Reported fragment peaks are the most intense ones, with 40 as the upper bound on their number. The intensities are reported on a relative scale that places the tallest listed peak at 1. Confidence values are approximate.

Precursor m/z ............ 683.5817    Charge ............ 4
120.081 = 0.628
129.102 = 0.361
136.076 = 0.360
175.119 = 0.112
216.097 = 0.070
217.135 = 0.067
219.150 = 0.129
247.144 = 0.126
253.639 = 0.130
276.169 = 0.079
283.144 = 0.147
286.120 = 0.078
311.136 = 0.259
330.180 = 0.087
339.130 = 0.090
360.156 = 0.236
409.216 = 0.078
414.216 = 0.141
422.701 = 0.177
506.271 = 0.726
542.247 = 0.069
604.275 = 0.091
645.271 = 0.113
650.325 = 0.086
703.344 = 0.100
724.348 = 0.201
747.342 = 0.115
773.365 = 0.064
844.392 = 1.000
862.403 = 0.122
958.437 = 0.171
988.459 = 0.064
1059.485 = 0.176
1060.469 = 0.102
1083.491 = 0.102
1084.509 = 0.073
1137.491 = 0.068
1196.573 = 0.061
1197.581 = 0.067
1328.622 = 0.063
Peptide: YFKPGMPFDLMVFVTNPD[Dehydrated]GSPAYR
Est. probability: 0.85
Other possibilities: other, probability 0.15
Molecular formula: C129H183N29O33S2; Precursor mass error: +0.1 ppm; Matched intensity: 85%; Bond coverage: 13 of 23; Source protein: Complement C3 (C3, P01024); Organism: Homo sapiens; Precursor neutral mass: 2730.298 Da; Residues whose order the peaks leave open: Y1-F2, K3-M6, P7-D9, M11-V14, G19-S20
Fragment assignments: 120.081 -> imm(F); 136.076 -> imm(Y); 175.119 -> y_1; 216.097 -> int. TN; 219.150 -> int. VF-CO; 247.144 -> int. VF; 253.639 -> y_4++; 276.169 -> int. FK; 283.144 -> a_2; 286.120 -> int. PGM; 311.136 -> b_2; 339.130 -> int. PD[Dehydrated]GS; 360.156 -> int. PFD; 409.216 -> y_3; 414.216 -> int. KPGM; 422.701 -> y_8++; 506.271 -> y_4; 542.247 -> b_9++; 604.275 -> int. PFDLM; 645.271 -> int. PGMPFD; 650.325 -> y_6; 703.344 -> int. PFDLMV; 724.348 -> b_6; 747.342 -> y_7; 844.392 -> y_8; 958.437 -> y_9; 1059.485 -> y_10; 1083.491 -> b_9; 1196.573 -> b_10; 1197.581 -> b_22++

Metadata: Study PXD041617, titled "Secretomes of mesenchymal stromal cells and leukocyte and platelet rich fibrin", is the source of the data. The sample was sourced from Homo sapiens. Experimental condition: material: L-PRF conditioned medium; extract: conditioned medium, 3 kDa ultrafiltration. Digested with trypsin. The peptide ions were fragmented by HCD; the mass spectrometer was LTQ Orbitrap Elite.